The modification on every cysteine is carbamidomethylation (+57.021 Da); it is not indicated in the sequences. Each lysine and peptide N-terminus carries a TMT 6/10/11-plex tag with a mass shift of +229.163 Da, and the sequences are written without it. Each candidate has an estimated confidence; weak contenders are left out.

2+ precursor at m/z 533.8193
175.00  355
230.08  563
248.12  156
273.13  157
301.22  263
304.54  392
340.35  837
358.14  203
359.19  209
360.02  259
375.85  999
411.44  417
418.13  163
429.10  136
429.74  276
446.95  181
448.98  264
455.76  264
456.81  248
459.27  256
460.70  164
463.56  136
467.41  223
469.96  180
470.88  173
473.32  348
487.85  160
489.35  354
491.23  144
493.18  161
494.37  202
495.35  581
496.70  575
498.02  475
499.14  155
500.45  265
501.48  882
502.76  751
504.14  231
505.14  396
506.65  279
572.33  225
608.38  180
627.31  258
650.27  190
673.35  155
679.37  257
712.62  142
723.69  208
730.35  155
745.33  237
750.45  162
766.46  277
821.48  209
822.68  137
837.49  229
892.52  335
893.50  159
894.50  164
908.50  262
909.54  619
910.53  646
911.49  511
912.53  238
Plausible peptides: {"AGHLAAAAR": 0.99}
Mods: only the fixed ones
Elemental formula: C43[13C]4H80N15[15N]O12
Mass error: -0.5 ppm
Matched intensity: 33%
Bond coverage: 8 of 8
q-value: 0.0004
Residues whose order the peaks leave open: none
Annotation: b6²⁺ = 375.85 | b5²⁺ or b2-H2O = 340.35 | b3 = 495.35 | y5²⁺ = 230.08 | b7²⁺ = 411.44 | y1 = 175.00 | b8 = 892.52 | y8 = 766.46 | b1 = 301.22 | b5 = 679.37 | y5 = 459.27 | y6 = 572.33 | b7 = 821.48 | b2 = 358.14 | b4 = 608.38 | b6 = 750.45 | b8 M+1 = 893.50 | a1 = 273.13

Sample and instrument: The specimen is from Pelagomonas calceolata. Sample conditions: strain: CCMP1756; material: cells; medium: Aquil synthetic seawater; mixed conditions: iron replete, deplete and resupply at high and low light, day and night, plus pooled reference; fraction: 9. Protease used: trypsin. The fragmentation method was CID, and the measurements were made on LTQ Orbitrap Velos. Fragment tolerance: 0.5 m/z.